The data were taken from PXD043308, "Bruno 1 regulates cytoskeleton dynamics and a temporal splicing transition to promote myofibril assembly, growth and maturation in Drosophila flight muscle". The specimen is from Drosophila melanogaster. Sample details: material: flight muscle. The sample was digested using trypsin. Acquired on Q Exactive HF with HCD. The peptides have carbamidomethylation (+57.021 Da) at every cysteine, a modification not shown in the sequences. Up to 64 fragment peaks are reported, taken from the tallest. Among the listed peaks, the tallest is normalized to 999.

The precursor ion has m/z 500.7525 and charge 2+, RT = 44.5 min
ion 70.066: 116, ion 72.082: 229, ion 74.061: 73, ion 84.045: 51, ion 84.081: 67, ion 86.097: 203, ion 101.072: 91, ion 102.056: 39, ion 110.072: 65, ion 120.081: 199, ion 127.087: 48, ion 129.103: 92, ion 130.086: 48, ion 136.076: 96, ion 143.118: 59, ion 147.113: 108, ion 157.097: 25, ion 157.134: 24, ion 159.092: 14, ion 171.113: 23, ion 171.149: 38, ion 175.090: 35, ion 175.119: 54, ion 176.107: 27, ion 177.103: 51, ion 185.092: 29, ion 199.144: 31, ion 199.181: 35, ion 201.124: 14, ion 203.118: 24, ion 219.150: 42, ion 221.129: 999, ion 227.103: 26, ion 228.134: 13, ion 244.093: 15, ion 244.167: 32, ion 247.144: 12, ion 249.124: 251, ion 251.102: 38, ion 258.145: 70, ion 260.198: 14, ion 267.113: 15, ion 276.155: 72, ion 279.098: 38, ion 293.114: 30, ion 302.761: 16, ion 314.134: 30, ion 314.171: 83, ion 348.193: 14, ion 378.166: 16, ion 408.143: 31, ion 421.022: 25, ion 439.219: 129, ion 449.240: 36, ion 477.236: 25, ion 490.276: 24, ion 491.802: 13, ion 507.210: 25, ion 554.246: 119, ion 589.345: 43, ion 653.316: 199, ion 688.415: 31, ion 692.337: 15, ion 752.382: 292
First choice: TFVVDYEK, probability 99%
Modified residues: none; Formula: C47H69N9O15; Monoisotopic mass: 999.4913 Da; Bond coverage: 6 of 7; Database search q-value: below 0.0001; Source protein: Beta-galactosidase (Ect3, Q9VGE7); Observed mass: 999.490 Da; Order not fixed by the main ion series: T1-F2
Fragment annotation: 147.113 y1, 276.155 y2, 439.219 y3, 554.246 y4, 653.316 y5, 752.382 y6, 249.124 b2, 348.193 b3, 129.103 y1-H2O, 130.086 y1-NH3, 258.145 y2-H2O, 74.061 a1, 221.129 a2, 171.149 int VV-CO, 199.144 int VV, 219.150 int FV-CO, 247.144 int FV, 251.102 int DY-CO, 279.098 int DY, 293.114 int YE, 314.171 int VVD, 378.166 int VDY, 408.143 int DYE, 477.236 int VVDY, 507.210 int VDYE, 72.082 V immonium, 84.045 E-H2O immonium, 84.081 K-NH3 immonium, 102.056 E immonium, 120.081 F immonium, 136.076 Y immonium